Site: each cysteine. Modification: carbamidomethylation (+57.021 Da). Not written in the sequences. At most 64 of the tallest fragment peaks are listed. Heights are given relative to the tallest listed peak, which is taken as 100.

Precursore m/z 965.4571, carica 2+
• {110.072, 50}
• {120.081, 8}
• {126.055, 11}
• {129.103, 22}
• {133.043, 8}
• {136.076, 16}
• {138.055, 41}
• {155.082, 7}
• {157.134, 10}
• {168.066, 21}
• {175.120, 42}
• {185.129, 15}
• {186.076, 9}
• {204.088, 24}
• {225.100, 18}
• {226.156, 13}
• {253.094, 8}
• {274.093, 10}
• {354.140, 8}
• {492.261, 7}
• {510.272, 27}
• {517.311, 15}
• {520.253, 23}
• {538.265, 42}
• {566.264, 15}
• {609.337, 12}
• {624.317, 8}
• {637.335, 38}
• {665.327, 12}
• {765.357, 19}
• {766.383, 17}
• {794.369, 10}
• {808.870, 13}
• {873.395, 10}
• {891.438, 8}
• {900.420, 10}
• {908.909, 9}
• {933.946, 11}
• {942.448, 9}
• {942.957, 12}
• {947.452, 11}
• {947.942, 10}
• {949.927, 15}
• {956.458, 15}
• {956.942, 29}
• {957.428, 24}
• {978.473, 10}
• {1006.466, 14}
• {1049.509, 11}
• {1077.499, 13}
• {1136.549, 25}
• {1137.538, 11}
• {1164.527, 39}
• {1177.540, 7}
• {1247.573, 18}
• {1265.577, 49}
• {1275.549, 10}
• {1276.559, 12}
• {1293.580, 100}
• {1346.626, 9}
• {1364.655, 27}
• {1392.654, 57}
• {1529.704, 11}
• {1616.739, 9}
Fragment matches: H immonium 110.072; a2 157.134; y1 175.120; b2 185.129; int. SH 225.100; int. ESH 354.140; a5 510.272; y4 517.311; b5-H2O 520.253; b5 538.265; a6 609.337; b6 637.335; y13(2+) 765.357; b7 766.383; y14(2+) 808.870; y15(2+) 873.395; y7 891.438; y16(2+) 908.909; p-H2O(2+) 956.458; p-NH3(2+) 956.942; y8 1006.466; y9 1077.499; y10 1164.527; y11-NH3 1276.559; y11 1293.580; y12 1392.654; y13 1529.704; y14 1616.739
Leading candidate: LAESHVESAS[+27.9949]NMEQLTR
Est. probability: 0.65
Could also be: LAESHVES[+27.9949]ASNMEQLTR [0.25]
Localization is not certain.
Organism: Homo sapiens

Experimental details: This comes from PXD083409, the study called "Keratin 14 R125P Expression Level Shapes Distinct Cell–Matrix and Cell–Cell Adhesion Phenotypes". Species sampled: Homo sapiens. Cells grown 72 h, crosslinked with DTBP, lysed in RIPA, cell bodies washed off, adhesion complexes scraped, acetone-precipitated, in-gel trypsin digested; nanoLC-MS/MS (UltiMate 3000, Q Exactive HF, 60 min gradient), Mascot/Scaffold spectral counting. The sample: material: integrin adhesion complexes from keratinocytes; time: 72 h culture; extract: DTBP-crosslinked integrin adhesion complex isolation, in-gel trypsin digestion. The proteins were cleaved with trypsin. Acquisition instrument: Q Exactive HF.